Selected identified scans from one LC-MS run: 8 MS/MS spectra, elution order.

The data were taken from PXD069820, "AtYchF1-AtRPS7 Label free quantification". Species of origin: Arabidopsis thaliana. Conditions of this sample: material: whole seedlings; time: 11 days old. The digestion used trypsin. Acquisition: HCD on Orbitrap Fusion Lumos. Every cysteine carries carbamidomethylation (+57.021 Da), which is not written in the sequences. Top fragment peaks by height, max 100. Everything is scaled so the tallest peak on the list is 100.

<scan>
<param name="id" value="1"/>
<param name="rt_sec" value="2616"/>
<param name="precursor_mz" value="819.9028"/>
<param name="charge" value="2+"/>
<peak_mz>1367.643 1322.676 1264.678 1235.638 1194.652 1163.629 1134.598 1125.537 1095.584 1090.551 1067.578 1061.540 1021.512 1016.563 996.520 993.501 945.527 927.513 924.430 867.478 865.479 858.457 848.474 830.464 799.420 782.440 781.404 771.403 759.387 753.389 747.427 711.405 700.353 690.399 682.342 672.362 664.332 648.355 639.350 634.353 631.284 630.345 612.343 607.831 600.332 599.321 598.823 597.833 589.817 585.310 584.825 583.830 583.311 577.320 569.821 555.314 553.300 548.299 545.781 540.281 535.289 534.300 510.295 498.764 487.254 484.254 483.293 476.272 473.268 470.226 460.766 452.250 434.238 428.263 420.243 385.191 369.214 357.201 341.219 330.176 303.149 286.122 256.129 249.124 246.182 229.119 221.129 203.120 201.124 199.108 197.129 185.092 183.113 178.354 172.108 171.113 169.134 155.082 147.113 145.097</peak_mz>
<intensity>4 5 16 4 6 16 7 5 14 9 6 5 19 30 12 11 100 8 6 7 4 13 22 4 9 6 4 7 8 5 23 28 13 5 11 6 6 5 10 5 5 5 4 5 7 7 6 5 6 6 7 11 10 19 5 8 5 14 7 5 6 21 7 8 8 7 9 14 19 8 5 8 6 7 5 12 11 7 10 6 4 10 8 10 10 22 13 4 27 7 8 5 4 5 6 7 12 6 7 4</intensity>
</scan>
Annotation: 428.26: y4; 630.35: y6 +MA; 759.39: y7 +E; 858.46: y8 +V; 1021.51: y9 +Y; 1134.60: y10 +I; 1235.64: y11 +T; 1322.68: y12 +S
Leading candidate: GMQSTIYVEMAPGVR [highly likely]
Bond coverage: 8 of 14; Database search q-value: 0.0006

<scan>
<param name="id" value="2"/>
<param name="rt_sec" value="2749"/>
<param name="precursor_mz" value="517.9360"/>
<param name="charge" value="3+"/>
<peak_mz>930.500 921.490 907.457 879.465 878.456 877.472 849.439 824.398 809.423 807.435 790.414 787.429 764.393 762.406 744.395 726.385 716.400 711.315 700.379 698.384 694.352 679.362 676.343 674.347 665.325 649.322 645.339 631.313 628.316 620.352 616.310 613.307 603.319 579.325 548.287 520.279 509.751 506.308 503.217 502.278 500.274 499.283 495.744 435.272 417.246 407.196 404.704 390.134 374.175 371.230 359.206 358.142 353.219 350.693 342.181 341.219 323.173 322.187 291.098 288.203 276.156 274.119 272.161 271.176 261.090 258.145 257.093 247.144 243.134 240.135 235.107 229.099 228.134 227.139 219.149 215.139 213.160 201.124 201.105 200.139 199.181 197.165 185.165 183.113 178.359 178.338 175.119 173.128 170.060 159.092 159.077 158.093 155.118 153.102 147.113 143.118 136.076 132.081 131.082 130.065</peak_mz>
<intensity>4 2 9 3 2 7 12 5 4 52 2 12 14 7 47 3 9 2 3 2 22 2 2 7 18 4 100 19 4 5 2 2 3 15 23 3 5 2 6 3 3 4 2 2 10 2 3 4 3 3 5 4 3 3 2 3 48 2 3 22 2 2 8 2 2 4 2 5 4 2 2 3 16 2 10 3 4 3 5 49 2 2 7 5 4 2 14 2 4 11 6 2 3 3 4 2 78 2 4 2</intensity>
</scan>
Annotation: 175.12: y1 +R; 288.20: y2 +I; 417.25: y3 +E; 548.29: y4 +M; 645.34: y5 +P; 323.17: y5^2; 404.70: y6^2 +Y; 921.49: y7 +L; 371.23: b3 +KLE; 631.31: b5 +ME; 744.40: b6 +L; 907.46: b7 +Y; 158.09: y1-17; 271.18: y2-17; 628.32: y5-17; 353.22: b3-18; 613.31: b5-18; 726.39: b6-18; 603.32: a5; 716.40: a6; 879.47: a7; 201.11: internal-PM-28; 215.14: internal-LE-28; 229.10: internal-PM; 243.13: internal-LE; 261.09: internal-EM; 358.14: internal-PME; 374.18: internal-LEM; 390.13: internal-EME; 503.22: internal-LEME; 136.08: imm Y
Leading candidate: KLEMELYPMEIR [almost certain]
Bond coverage: 8 of 11; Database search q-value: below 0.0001
Another precursor seems to contribute: NILDGTVFR (2+), giving 228.13: b2; 322.19: y2; 341.22: b3; 579.33: y5; 694.35: y6; 807.44: y7

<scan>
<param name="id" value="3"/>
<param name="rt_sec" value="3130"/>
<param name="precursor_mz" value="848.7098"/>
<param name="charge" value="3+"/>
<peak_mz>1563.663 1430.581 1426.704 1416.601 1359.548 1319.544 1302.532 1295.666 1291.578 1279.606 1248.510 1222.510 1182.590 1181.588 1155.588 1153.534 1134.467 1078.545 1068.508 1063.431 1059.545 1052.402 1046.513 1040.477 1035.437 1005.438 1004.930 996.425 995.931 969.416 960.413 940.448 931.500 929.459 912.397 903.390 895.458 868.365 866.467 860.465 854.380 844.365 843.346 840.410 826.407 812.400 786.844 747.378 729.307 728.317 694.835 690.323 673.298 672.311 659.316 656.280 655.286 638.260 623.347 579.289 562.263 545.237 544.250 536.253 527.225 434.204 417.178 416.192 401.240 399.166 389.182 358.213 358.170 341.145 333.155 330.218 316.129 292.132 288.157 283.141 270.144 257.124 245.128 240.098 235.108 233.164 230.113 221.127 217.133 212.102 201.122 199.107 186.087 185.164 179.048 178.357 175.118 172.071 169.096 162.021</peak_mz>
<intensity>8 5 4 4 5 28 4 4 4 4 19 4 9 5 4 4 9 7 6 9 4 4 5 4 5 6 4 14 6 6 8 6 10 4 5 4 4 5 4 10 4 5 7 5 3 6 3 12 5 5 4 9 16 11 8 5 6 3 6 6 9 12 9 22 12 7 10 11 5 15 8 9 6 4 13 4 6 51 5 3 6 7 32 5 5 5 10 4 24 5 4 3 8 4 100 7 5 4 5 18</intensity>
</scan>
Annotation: 179.05: y1 +C; 292.13: y2 +I; 536.25: y4 +PF; 186.09: b2 +QG; 333.16: b3 +F; 434.20: b4 +T; 562.26: b5 +Q; 690.32: b6 +Q; 912.40: b16^2; 969.42: b17^2 +N; 1004.93: b18^2 +A; 316.13: b3-17; 416.19: b4-18; 417.18: b4-17; 544.25: b5-18; 545.24: b5-17; 672.31: b6-18; 673.30: b6-17; 940.45: b9-17; 868.37: b15-17^2; 903.39: b16-18^2; 960.41: b17-18^2; 995.93: b18-18^2; 996.43: b18-17^2; 169.10: internal-AP; 212.10: internal-TQ-18; 217.13: internal-PF-28; 230.11: internal-TQ; 235.11: internal-YA; 245.13: internal-PF; 257.12: internal-QQ; 283.14: internal-QPG; 358.17: internal-TQQ; 358.21: internal-PFI; 728.32: internal-PGLYCH; 1005.44: b18^2+i
Leading candidate: QGFTQQPGLYCHDGYANAPFIC [highly likely]
Bond coverage: 10 of 21; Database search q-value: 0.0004

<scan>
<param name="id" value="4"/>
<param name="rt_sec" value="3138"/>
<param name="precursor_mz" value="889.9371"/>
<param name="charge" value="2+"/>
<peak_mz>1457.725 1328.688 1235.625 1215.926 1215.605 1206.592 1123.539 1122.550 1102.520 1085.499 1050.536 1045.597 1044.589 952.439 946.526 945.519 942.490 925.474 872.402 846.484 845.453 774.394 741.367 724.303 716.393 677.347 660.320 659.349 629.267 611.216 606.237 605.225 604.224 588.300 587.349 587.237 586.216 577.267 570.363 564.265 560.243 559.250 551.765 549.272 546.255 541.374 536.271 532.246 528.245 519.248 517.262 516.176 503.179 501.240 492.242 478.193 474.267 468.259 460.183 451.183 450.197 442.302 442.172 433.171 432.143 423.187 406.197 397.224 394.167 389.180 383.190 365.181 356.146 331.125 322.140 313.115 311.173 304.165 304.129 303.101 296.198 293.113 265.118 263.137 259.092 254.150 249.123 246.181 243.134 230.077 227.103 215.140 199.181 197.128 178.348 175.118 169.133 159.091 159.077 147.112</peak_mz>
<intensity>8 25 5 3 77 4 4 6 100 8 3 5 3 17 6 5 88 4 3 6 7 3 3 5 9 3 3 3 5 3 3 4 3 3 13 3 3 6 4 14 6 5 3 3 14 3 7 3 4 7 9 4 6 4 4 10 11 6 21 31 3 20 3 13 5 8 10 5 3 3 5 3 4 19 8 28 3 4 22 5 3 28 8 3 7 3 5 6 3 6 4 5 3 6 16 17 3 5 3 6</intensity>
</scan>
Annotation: 175.12: y1 +R; 304.17: y2 +E; 474.27: y4 +GL; 587.35: y5 +I; 716.39: y6 +E; 942.49: y8 +PE; 1102.52: y9 +C; 551.77: y9^2; 1215.61: y10 +I; 1328.69: y11 +I; 1457.73: y12 +E; 159.08: b2 +GT; 322.14: b3 +Y; 451.18: b4 +E; 564.27: b5 +I; 677.35: b6 +I; 925.47: y8-17; 1085.50: y9-17; 304.13: b3-18; 433.17: b4-18; 546.26: b5-18; 659.35: b6-18; 423.19: a4; 536.27: a5; 215.14: internal-EI-28; 227.10: internal-PE; 243.13: internal-EI; 259.09: internal-EE; 265.12: internal-TY; 293.11: internal-YE; 356.15: internal-PEE; 406.20: internal-YEI; 516.18: internal-CPEE
Leading candidate: GTYEIICPEEIGLER [almost certain]
Bond coverage: 11 of 14; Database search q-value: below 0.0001

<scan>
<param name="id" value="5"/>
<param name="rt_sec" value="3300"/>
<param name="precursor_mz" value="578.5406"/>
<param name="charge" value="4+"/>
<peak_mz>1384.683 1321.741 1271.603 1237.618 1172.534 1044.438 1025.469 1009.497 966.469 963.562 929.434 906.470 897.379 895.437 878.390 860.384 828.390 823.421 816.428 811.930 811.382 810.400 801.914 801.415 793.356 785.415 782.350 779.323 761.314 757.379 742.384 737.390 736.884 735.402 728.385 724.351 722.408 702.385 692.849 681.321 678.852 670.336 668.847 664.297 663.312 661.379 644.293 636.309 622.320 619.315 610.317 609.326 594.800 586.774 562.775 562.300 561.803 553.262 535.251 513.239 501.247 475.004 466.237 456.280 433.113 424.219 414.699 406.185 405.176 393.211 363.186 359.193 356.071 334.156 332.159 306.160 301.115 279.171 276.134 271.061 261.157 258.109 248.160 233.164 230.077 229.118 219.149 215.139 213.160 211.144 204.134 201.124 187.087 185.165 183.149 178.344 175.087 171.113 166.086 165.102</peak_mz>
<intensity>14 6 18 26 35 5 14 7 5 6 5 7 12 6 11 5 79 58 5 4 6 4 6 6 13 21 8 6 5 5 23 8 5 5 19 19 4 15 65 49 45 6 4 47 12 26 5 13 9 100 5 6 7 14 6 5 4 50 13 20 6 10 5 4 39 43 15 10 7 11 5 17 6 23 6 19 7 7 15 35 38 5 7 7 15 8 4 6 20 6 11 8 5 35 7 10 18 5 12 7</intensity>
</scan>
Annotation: 204.13: y2 +GK; 261.16: y3 +G; 424.22: y4 +Y; 553.26: y5 +E; 681.32: y6 +Q; 828.39: y7 +F; 414.70: y7^2; 213.16: b2 +IV; 456.28: b4 +KD; 561.80: b9^2; 1237.62: b10 +D; 619.32: b10^2; 1384.68: b11 +F; 692.85: b11^2; 742.38: b12^2 +V; 535.25: y5-18; 663.31: y6-18; 664.30: y6-17; 332.16: y6-18^2; 406.19: y7-17^2; 1172.53: y10-17; 185.17: a2; 258.11: internal-QE; 276.13: internal-FQ; 405.18: internal-FQE; 562.30: b9^2+i
Leading candidate: IVKDFREYADFVFQEYGGK [almost certain]
Bond coverage: 11 of 18; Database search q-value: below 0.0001

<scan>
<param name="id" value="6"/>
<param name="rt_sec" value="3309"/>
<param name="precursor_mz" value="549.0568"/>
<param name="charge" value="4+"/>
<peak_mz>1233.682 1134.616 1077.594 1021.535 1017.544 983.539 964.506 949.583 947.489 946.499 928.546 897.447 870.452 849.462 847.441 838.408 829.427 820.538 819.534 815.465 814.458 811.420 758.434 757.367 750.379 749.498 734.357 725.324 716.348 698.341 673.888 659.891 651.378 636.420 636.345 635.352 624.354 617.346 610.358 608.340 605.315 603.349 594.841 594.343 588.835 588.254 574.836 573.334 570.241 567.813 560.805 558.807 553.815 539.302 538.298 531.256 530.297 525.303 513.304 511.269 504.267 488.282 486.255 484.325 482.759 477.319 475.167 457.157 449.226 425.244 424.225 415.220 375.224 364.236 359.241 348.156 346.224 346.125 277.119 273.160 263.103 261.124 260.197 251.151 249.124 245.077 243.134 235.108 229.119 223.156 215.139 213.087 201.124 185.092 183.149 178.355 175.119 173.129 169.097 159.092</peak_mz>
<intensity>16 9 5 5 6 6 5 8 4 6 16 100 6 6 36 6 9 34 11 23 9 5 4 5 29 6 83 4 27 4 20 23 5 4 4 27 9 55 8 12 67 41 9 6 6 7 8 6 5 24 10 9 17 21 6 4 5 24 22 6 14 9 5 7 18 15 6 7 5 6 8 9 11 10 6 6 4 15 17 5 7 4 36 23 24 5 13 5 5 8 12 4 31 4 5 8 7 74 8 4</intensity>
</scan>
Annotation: 260.20: y2 +IK; 375.22: y3 +D; 504.27: y4 +E; 605.32: y5 +T; 734.36: y6 +E; 847.44: y7 +L; 424.23: y7^2; 1017.54: y9 +GI; 558.81: y10^2 +V; 251.15: b2 +HL; 364.24: b3 +I; 477.32: b4 +L; 425.24: b7^2 +KED; 964.51: b8 +D; 482.76: b8^2; 1077.59: b9 +I; 539.30: b9^2; 588.84: b10^2 +V; 1233.68: b11 +G; 617.35: b11^2; 673.89: b12^2 +I; 486.26: y4-18; 716.35: y6-18; 829.43: y7-18; 415.22: y7-18^2; 346.22: b3-18; 946.50: b8-18; 947.49: b8-17; 608.34: b11-18^2; 223.16: a2; 346.13: internal-TED; 475.17: internal-ETED
Leading candidate: HLILKEDDIVGILETEDIK [almost certain]
Bond coverage: 14 of 18; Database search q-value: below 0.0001
Another precursor seems to contribute: SIFDFEAIR (2+), giving 175.12: y1; 201.12: b2; 359.24: y3; 488.28: y4; 635.35: y5; 750.38: y6; 897.45: y7

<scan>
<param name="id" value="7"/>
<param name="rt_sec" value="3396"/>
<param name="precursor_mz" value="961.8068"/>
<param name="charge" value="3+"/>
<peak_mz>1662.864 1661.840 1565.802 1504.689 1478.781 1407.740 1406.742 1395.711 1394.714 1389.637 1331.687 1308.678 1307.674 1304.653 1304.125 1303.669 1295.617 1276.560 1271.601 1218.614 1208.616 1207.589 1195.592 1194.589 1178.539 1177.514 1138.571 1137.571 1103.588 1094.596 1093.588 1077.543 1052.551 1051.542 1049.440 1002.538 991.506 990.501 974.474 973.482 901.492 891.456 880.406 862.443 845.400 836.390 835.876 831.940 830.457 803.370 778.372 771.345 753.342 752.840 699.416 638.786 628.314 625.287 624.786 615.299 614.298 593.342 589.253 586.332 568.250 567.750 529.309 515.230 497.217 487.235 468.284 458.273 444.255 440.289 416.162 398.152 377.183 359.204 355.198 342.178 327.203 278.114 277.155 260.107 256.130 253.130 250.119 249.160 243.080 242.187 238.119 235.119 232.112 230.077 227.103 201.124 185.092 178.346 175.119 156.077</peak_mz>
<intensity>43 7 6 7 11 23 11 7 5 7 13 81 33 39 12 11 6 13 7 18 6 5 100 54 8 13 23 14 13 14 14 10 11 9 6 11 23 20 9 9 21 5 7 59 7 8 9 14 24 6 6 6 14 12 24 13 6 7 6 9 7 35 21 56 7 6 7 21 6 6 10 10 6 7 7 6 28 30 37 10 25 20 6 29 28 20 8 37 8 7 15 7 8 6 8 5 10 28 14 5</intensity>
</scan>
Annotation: 175.12: y1 +R; 359.20: y3 +PS; 458.27: y4 +V; 529.31: y5 +A; 586.33: y6 +G; 699.42: y7 +L; 830.46: y8 +M; 901.49: y9 +A; 1002.54: y10 +T; 1103.59: y11 +T; 1218.61: y12 +D; 1331.69: y13 +L; 1304.13: y24^2; 277.16: b2 +YI; 342.18: y3-17; 1295.62: y24-17^2; 249.16: a2
Leading candidate: YIPSNTFSHYDQVLDTTAMLGAVPSR [almost certain]
Bond coverage: 13 of 25; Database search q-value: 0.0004
Another precursor seems to contribute: VCPSAVLGFQPGDAFTVR (2+), giving 260.11: b2; 515.23: b5; 593.34: y5; 614.30: b6; 862.44: y8; 990.50: y9; 1137.57: y10; 1194.59: y11; 1307.67: y12; 1406.74: y13

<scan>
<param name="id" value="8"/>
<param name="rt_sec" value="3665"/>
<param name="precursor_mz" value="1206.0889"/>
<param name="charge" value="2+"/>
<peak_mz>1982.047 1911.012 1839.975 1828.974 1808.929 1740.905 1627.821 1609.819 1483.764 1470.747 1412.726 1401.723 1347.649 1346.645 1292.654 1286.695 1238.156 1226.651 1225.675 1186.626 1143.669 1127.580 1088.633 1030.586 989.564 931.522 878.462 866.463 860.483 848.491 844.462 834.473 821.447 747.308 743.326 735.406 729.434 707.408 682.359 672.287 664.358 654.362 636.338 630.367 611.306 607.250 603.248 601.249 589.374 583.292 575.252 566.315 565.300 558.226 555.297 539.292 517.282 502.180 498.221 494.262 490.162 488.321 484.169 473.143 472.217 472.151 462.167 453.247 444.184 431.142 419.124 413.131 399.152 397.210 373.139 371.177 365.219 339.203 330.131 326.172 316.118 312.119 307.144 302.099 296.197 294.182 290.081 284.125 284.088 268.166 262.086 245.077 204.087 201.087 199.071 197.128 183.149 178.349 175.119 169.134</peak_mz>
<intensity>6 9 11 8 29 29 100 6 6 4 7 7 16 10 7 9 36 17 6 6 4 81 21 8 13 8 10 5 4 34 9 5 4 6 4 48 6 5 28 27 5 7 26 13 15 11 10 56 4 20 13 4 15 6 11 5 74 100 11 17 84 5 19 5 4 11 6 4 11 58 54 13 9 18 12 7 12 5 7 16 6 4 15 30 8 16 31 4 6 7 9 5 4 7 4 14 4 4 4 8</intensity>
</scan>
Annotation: 307.14: y2 +CK; 517.28: y4 +PL; 630.37: y5 +L; 729.43: y6 +V; 844.46: y7 +D; 1127.58: y10 +PAD; 1226.65: y11 +V; 1412.73: y12 +W; 1483.76: y13 +A; 1808.93: y16 +PLD; 290.08: b2 +CE; 419.12: b3 +E; 490.16: b4 +A; 603.25: b5 +I; 472.15: b4-18; 262.09: a2; 462.17: a4; 575.25: a5; 268.17: internal-VPA; 284.13: internal-PAD; 302.10: internal-ADD; 312.12: internal-EEA-18; 326.17: internal-PLD; 330.13: internal-EEA; 371.18: internal-PLC; 397.21: internal-PLDA; 399.15: internal-PADD; 472.22: internal-DAWV; 498.22: internal-PADDV; 583.29: internal-PLDAW; 611.31: internal-PADDVL; 682.36: internal-PLDAWV
Leading candidate: CEEAIPLDAWVPADDVLPLCK [almost certain]
Bond coverage: 13 of 20; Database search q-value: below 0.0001